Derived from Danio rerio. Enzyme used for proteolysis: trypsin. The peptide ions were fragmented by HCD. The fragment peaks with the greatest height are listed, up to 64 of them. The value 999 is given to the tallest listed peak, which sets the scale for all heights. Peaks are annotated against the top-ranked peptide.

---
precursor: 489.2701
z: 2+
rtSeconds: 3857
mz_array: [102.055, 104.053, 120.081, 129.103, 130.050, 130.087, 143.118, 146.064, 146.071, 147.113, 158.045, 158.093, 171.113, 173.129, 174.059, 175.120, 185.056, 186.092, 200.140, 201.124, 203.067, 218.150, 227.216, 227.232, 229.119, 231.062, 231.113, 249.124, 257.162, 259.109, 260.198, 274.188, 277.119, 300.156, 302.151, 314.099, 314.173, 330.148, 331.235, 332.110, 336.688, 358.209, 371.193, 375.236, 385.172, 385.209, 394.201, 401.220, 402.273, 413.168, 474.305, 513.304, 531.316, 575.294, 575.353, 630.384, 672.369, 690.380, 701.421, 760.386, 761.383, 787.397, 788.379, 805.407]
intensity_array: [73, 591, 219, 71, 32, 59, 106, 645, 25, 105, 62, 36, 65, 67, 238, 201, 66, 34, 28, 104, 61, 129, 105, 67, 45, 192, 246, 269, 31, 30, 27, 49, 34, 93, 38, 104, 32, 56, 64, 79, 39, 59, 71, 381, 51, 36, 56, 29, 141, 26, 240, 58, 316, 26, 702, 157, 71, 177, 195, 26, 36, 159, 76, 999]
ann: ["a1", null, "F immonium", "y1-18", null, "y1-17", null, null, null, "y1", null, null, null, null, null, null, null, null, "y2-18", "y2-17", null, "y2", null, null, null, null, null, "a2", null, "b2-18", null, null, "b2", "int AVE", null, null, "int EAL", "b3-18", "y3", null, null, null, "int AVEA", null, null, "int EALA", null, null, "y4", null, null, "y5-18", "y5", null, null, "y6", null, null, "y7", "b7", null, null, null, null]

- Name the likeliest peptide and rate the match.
  EFAVEALAK
Confidence: 0.99
Next best: none found

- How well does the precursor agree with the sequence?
  Error in ppm: +2.8 (calculated m/z 489.2687).

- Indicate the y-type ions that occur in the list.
  y1, y2, y3, y4, y5, y6 and y7.

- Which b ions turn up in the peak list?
  b2 and b7.